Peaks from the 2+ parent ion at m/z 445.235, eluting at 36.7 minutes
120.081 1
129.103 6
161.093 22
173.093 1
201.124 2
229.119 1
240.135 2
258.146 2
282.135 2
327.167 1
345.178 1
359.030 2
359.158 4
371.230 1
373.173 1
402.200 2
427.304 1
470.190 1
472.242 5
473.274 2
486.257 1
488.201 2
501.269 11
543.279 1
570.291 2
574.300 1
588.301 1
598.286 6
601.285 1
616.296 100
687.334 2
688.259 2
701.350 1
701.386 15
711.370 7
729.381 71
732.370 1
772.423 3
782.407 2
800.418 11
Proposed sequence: KESGVDIAA - confident, 99%
Mods: none
Elemental formula: C37H64N10O15
Share of listed intensity explained: 88%
Bonds covered: 7 of 8
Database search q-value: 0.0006
Precursor neutral mass: 888.455 Da
Order not shown by the fragments: K1-E2
Explained peaks:
* 616.296 = b6
* 729.381 = b7
* 161.093 = y2
* 701.386 = a7
* 800.418 = b8
* 501.269 = b5
* 711.370 = b7-H2O
* 598.286 = b6-H2O
* 359.158 = int SGVD
* 772.423 = a8
* 258.146 = b2
* 240.135 = b2-H2O
* 782.407 = b8-H2O
* 473.274 = a5
* 201.124 = int DI-CO
* 402.200 = b4
* 373.173 = int ESGV
* 345.178 = b3
* 588.301 = a6
* 229.119 = int DI
* 327.167 = b3-H2O

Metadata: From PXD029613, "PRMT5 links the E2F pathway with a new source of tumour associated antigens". The material is from Homo sapiens. Conditions of this sample: strain: HCT116; material: colon cancer cells. Proteolytic digestion was not part of the sample preparation. Run on Orbitrap Fusion Lumos.